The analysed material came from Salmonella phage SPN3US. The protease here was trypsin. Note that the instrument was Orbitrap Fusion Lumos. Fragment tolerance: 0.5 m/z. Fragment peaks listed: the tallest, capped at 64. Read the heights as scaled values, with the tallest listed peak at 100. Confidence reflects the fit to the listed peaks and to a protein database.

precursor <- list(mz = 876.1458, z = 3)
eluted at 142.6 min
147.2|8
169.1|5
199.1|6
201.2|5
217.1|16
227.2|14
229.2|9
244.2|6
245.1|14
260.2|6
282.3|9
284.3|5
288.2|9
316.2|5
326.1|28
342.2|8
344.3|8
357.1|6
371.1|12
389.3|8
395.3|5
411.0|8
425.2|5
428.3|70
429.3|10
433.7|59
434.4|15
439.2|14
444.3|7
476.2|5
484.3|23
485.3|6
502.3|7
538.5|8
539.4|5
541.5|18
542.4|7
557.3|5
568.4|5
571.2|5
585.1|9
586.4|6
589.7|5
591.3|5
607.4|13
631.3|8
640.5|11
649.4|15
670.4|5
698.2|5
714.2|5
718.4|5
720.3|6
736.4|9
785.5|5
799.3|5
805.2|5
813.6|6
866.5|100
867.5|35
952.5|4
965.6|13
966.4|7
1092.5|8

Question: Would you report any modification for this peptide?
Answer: No, there is none to report.

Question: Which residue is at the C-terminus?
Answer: That is lysine (K).

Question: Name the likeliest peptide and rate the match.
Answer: SEATLFSLQDLIDEVVPEVLPAIK
Confidence: 99%

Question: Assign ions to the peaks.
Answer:
y8	866.5
y4	428.3
y8(2+)	433.7
y8 isotope	867.5
b5-H2O	484.3
y5	541.5
b2	217.1
b6	649.4
y9	965.6
b4-H2O	371.1
y6	640.5
y4 isotope	429.3
b7	736.4
b3	288.2
y1	147.2
b6-H2O	631.3
b10	1092.5
b4	389.3
y5 isotope	542.4
y9 isotope	966.4
b5	502.3
b2-H2O	199.1
b5-H2O isotope	485.3
b7-H2O	718.4